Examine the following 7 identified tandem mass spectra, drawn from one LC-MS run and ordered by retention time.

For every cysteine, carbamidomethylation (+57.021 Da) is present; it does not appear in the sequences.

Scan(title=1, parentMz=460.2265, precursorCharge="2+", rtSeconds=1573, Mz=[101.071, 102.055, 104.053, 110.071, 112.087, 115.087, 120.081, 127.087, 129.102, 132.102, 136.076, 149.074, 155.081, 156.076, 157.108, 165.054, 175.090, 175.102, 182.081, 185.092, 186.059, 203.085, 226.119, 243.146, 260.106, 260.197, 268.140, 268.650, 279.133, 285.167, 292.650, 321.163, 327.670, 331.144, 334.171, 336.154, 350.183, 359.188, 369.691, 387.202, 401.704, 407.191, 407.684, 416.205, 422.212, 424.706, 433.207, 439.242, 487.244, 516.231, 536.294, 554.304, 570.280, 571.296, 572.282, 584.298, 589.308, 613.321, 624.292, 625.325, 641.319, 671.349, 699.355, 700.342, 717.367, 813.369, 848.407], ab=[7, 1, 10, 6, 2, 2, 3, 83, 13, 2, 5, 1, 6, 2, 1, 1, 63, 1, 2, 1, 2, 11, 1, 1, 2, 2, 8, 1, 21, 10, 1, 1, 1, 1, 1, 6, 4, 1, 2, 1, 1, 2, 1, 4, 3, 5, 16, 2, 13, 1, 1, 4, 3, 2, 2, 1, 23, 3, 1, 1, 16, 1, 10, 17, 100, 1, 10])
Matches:
1. AMQRPGPY - 0.99
Molecular formula: C40H62N12O11S
Share of listed intensity explained: 83%
Bond coverage: 7 of 7
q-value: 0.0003
Ions assigned: 101.071 = Q immonium; 104.053 = M immonium; 112.087 = R-NH3 immonium; 127.087 = int PG-CO; 136.076 = Y immonium; 155.081 = int PG; 175.090 = a2; 182.081 = y1; 203.085 = b2; 260.106 = int MQ; 279.133 = y2; 285.167 = int QR; 292.650 = b5++; 321.163 = b6++; 331.144 = b3; 336.154 = y3; 359.188 = y6++; 369.691 = b7++; 416.205 = int MQR; 424.706 = y7++; 433.207 = y4; 439.242 = int QRPG; 487.244 = b4; 572.282 = y5-NH3; 584.298 = b5; 589.308 = y5; 613.321 = a6; 624.292 = b6-NH3; 641.319 = b6; 700.342 = y6-NH3; 717.367 = y6; 848.407 = y7

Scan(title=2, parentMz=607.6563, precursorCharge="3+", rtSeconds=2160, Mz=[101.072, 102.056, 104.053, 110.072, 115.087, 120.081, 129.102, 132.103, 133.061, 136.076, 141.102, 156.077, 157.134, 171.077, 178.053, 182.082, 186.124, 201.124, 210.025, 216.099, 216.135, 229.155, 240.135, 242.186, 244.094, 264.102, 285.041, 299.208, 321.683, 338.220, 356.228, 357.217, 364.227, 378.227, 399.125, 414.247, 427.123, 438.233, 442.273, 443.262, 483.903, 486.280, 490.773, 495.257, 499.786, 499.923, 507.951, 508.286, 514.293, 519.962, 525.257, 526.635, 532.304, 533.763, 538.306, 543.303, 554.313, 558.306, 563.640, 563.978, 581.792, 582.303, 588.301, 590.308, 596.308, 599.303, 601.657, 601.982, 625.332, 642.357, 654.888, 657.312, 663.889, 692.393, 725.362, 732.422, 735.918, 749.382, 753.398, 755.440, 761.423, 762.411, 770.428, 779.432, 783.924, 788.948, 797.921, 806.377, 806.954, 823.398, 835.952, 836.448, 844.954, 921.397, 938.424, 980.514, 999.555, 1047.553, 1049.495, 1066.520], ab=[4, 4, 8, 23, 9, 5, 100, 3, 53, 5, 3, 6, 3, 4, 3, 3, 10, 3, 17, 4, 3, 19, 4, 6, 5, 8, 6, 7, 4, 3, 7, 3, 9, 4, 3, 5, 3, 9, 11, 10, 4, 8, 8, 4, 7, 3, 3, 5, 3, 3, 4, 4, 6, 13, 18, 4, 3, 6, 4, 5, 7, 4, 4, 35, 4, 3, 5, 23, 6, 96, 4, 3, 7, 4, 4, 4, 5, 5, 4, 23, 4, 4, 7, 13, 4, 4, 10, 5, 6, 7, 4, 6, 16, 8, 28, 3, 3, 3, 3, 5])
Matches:
1. RKELDIKDSKLGSSMN - 0.99
Molecular formula: C75H133N23O27S
Share of listed intensity explained: 52%
Bond coverage: 11 of 15
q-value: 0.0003
Source protein: ERC protein 2 (ERC2, O15083)
Protein positions: 165-180
Ions assigned: 102.056 = E immonium; 104.053 = M immonium; 133.061 = y1; 216.135 = int SK; 242.186 = int IK; 264.102 = y2; 299.208 = int KLG; 321.683 = b5++; 357.217 = int DIK; 378.227 = b6++; 414.247 = b3; 442.273 = b7++; 490.773 = b8-H2O++; 499.786 = b8++; 525.257 = y10-NH3++; 533.763 = y10++; 543.303 = b9++; 581.792 = y11-NH3++; 590.308 = y11++; 601.657 = prec-H2O+++; 601.982 = prec-NH3+++; 625.332 = b5-NH3; 642.357 = b5; 654.888 = b11-H2O++; 663.889 = b11++; 692.393 = b12++; 735.918 = b13++; 755.440 = b6; 770.428 = b14-H2O++; 779.432 = b14++; 806.377 = y8-NH3; 823.398 = y8; 835.952 = b15-H2O++; 836.448 = b15-NH3++; 844.954 = b15++; 921.397 = y9-NH3; 938.424 = y9; 1049.495 = y10-NH3; 1066.520 = y10

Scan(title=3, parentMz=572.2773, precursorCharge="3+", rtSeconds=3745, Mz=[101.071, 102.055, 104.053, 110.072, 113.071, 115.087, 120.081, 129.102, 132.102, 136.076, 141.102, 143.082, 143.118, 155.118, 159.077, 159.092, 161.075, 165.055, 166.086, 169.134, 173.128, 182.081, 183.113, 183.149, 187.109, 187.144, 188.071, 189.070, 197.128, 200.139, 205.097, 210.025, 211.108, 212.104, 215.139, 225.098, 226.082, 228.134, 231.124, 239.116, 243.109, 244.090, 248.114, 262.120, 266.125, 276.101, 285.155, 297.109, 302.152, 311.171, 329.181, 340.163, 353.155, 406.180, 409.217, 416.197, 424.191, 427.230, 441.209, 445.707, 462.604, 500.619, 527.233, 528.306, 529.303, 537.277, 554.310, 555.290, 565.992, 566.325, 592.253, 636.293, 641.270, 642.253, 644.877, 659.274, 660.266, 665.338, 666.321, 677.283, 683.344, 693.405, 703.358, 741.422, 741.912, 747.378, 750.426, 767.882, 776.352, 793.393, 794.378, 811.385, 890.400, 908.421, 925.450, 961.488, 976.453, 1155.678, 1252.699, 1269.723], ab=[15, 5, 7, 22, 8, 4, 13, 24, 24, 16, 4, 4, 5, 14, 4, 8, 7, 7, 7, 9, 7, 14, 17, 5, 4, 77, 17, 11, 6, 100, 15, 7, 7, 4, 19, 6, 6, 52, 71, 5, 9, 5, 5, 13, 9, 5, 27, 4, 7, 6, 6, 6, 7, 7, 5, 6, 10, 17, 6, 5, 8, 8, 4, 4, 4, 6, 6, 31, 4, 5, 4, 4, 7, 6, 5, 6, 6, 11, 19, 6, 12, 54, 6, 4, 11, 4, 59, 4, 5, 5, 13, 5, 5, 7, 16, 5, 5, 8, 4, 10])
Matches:
1. NLGMSSSLNQQGAHSAL - 0.99
Molecular formula: C69H115N23O26S
Share of listed intensity explained: 36%
Bond coverage: 8 of 16
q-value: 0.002
Source protein: Matrin-3 (MATR3, P43243)
Protein positions: 57-73
Ions assigned: 101.071 = Q immonium; 104.053 = M immonium; 110.072 = H immonium; 132.102 = y1; 200.139 = a2; 211.108 = b2-NH3; 228.134 = b2; 266.125 = int GAH; 276.101 = int GMS; 285.155 = b3; 302.152 = int LGM; 353.155 = int GAHS; 409.217 = y4-H2O; 416.197 = b4; 427.230 = y4; 537.277 = y6-H2O; 555.290 = y6; 660.266 = b7-NH3; 665.338 = y7-H2O; 666.321 = y7-NH3; 683.344 = y7; 793.393 = y8-H2O; 794.378 = y8-NH3; 908.421 = y9-NH3; 925.450 = y9

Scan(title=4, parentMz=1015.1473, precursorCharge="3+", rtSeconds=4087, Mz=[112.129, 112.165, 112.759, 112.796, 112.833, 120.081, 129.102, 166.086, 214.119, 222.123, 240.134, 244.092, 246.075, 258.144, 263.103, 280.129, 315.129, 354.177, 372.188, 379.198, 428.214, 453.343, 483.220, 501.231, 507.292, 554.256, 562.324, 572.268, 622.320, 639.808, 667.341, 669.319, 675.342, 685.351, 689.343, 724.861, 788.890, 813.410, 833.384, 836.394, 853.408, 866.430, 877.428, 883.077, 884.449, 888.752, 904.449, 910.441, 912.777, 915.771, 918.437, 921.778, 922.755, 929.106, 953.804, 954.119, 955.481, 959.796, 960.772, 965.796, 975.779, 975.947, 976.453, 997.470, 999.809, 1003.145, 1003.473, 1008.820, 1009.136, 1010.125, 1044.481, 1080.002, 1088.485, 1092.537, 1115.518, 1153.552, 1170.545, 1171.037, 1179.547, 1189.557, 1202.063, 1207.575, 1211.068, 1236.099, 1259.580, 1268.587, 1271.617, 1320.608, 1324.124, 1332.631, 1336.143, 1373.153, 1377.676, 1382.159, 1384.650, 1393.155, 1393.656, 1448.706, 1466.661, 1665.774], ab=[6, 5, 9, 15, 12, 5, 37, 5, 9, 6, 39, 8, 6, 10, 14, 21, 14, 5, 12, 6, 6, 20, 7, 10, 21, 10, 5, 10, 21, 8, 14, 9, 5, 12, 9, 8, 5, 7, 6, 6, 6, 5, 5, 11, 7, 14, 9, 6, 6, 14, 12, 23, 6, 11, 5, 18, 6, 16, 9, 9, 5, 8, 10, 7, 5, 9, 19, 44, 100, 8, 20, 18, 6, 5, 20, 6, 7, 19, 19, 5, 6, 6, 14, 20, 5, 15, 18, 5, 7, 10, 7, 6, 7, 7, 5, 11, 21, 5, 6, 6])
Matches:
1. EKNEAIQAAHDAVAQEGQCRVDDKVNF with an M+1 precursor - 0.99
Molecular formula: C126H200N40O46S
Share of listed intensity explained: 71%
Bond coverage: 21 of 26
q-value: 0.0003
Source protein: Ubiquitin carboxyl-terminal hydrolase isozyme L1 (UCHL1, P09936)
Protein positions: 134-160
Ions assigned: 120.081 = F immonium; 166.086 = y1; 214.119 = int VN; 240.134 = b2-H2O; 244.092 = int NE; 258.144 = b2; 263.103 = y2-NH3; 280.129 = y2; 315.129 = int NEA; 354.177 = b3-H2O; 372.188 = b3; 379.198 = y3; 428.214 = int NEAI; 483.220 = b4-H2O; 501.231 = b4; 507.292 = y4; 554.256 = b5-H2O; 572.268 = b5; 622.320 = y5; 639.808 = b12++; 667.341 = b6-H2O; 669.319 = y11++; 685.351 = b6; 689.343 = b13++; 724.861 = b14++; 788.890 = b15++; 813.410 = b7; 833.384 = y14++; 853.408 = b16++; 866.430 = b8-H2O; 884.449 = b8; 918.437 = y16++; 929.106 = y25+++; 955.481 = b9; 975.947 = y17++; 976.453 = y17++ iso1; 1008.820 = prec-H2O+++; 1009.136 = prec-NH3+++; 1044.481 = y18++; 1080.002 = y19++; 1092.537 = b10; 1115.518 = y20++; 1153.552 = b21++; 1170.545 = y21-H2O++; 1171.037 = y21-NH3++; 1179.547 = y21++; 1189.557 = b11-H2O; 1202.063 = b22-H2O++; 1207.575 = b11; 1211.068 = b22++; 1236.099 = y22++; 1259.580 = b23-H2O++; 1268.587 = b23++; 1271.617 = y23++; 1320.608 = y11-NH3; 1324.124 = b24-NH3++; 1332.631 = b24++; 1336.143 = y24++; 1373.153 = b25-H2O++; 1377.676 = b13; 1382.159 = b25++; 1384.650 = y25-NH3++; 1393.155 = y25++; 1393.656 = y25++ iso1; 1448.706 = b14; 1466.661 = y12; 1665.774 = y14

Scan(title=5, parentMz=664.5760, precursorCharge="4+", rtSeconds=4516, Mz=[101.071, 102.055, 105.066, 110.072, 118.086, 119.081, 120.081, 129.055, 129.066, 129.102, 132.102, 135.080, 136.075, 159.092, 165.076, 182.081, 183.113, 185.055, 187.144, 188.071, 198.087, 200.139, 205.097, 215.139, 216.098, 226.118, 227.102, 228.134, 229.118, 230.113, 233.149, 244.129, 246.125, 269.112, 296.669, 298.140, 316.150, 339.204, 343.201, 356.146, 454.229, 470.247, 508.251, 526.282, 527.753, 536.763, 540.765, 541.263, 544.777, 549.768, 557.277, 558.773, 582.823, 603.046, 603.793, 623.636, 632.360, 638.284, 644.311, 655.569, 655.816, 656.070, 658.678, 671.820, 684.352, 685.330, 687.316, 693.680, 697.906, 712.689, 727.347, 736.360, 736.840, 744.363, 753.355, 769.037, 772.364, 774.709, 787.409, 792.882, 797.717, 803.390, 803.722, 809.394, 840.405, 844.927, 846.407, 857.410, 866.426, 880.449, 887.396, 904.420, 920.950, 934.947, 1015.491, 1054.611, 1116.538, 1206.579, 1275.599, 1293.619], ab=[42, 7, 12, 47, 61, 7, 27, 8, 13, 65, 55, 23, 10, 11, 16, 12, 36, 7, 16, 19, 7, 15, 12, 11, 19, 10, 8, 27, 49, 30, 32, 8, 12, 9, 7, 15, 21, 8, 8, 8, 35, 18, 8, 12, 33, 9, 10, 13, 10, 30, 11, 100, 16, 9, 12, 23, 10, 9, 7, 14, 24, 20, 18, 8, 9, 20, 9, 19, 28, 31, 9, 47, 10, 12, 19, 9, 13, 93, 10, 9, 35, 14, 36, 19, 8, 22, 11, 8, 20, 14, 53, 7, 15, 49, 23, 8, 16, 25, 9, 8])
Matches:
1. RQGGASQSDKTPEELFHPLGADSQV with an M+1 precursor - 0.99
Molecular formula: C112H176N34O41
Share of listed intensity explained: 53%
Bond coverage: 17 of 24
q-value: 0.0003
Source protein: Solute carrier family 2, facilitated glucose transporter member 1 (SLC2A1, P11166)
Protein positions: 468-492
Ions assigned: 101.071 = Q immonium; 102.055 = E immonium; 110.072 = H immonium; 118.086 = y1; 120.081 = F immonium; 129.066 = int GA; 198.087 = int SQ-H2O; 216.098 = int SQ; 227.102 = int PE; 228.134 = y2-H2O; 229.118 = y2-NH3; 244.129 = int DK; 316.150 = y3-NH3; 339.204 = int PLGA; 356.146 = int PEE; 454.229 = int PLGAD; 470.247 = b5; 508.251 = b10++; 541.263 = int PLGADS; 549.768 = b11-H2O++; 557.277 = b6; 558.773 = b11++; 623.636 = b17+++; 671.820 = b13++; 685.330 = b7; 693.680 = b19+++; 712.689 = b20+++; 727.347 = b14-H2O++; 736.360 = b21+++; 753.355 = int PEELFH; 772.364 = b8; 774.709 = b22+++; 792.882 = b15++; 803.722 = b23+++; 846.407 = b24+++; 857.410 = b16-H2O++; 866.426 = b16++; 887.396 = b9; 934.947 = b17++; 1015.491 = b10; 1116.538 = b11

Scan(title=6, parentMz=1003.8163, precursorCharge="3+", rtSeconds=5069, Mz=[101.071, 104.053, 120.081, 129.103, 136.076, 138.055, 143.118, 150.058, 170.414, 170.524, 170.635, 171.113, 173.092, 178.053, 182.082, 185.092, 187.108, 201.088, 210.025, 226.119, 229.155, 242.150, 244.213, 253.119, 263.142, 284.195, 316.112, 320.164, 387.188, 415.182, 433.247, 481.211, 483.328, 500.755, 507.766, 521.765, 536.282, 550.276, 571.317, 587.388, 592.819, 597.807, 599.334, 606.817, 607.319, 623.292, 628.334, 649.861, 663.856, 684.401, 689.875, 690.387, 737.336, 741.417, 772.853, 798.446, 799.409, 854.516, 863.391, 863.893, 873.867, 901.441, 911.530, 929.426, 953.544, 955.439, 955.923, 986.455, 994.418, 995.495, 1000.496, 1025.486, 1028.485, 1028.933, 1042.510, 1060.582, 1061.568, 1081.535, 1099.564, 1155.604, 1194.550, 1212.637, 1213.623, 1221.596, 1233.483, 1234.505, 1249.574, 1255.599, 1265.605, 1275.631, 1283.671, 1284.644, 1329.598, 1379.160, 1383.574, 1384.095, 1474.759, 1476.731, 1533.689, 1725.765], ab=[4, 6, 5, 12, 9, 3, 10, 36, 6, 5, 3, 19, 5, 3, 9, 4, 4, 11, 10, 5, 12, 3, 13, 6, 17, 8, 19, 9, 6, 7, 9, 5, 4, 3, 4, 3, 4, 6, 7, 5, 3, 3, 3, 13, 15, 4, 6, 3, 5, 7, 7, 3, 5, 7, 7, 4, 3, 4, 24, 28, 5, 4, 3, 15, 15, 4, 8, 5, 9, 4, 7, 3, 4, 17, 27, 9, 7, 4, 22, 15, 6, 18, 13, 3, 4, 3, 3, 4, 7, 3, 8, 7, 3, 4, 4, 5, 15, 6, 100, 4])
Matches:
1. VKNVSAGTQDVPSPPSDYVERVDSPMAY with an M+1 precursor - 0.90
Molecular formula: C130H202N34O46S
Share of listed intensity explained: 17%
Bond coverage: 7 of 27
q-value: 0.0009
Source protein: Occludin (OCLN, Q16625)
Protein positions: 298-325
Ions assigned: 101.071 = Q immonium; 104.053 = M immonium; 136.076 = Y immonium; 182.082 = y1; 253.119 = y2; 481.211 = y4; 500.755 = b10++; 863.391 = y15++; 863.893 = y15++ iso1; 955.439 = y17++; 1000.496 = b10; 1099.564 = b11; 1255.599 = b24-H2O++; 1283.671 = b13; 1329.598 = y11; 1725.765 = y15

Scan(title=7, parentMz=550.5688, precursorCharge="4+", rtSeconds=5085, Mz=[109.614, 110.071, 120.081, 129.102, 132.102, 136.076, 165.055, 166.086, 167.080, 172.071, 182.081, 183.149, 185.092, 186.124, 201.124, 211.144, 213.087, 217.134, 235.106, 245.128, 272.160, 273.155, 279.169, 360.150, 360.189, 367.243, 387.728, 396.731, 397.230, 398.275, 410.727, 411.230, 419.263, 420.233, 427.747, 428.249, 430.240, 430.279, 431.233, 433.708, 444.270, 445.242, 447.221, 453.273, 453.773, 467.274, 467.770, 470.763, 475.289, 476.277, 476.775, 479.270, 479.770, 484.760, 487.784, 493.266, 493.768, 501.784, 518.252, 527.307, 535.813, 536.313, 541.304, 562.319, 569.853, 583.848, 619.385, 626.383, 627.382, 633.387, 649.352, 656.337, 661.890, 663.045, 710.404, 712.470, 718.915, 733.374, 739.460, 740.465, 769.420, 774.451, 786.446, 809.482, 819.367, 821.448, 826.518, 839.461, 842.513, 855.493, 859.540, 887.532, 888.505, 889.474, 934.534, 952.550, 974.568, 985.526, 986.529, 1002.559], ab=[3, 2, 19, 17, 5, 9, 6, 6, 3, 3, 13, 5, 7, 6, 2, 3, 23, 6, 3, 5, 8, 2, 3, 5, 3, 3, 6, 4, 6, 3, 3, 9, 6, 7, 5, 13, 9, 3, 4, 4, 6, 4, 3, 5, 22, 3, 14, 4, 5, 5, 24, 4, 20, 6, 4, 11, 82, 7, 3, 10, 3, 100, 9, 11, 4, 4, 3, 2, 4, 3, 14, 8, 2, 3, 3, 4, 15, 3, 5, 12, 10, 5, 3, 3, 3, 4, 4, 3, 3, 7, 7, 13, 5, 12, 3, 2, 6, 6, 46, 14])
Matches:
1. SRSVPELKVGIVGNLSSGKSAL with an M+1 precursor - 0.90
Molecular formula: C95H168N28O31
Share of listed intensity explained: 13%
Bond coverage: 12 of 21
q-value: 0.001
Source protein: Arf-GAP with GTPase, ANK repeat and PH domain-containing protein 3 (AGAP3, Q96P47)
Protein positions: 86-107
Ions assigned: 132.102 = y1; 201.124 = y4-NH3++; 272.160 = y3-H2O; 430.240 = b4; 475.289 = y5; 527.307 = b10++; 562.319 = y6; 583.848 = b11++; 633.387 = b12++; 649.352 = y7; 656.337 = b6; 661.890 = b13++; 710.404 = b14-NH3++; 718.915 = b14++; 769.420 = b7

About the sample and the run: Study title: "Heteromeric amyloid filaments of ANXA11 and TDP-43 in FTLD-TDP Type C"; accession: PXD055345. Sampled organism(s): Homo sapiens. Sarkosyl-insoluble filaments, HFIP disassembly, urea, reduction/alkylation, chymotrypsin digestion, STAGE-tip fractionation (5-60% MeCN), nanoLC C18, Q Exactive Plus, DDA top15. Experimental condition: material: prefrontal cortex, sarkosyl-insoluble filament extract; clinical group: FTLD-TDP type C; extract: sarkosyl-insoluble, chymotrypsin digest; fraction: 3. The digesting enzyme was chymotrypsin. Spectra were acquired by HCD fragmentation; the instrument was Q Exactive Plus.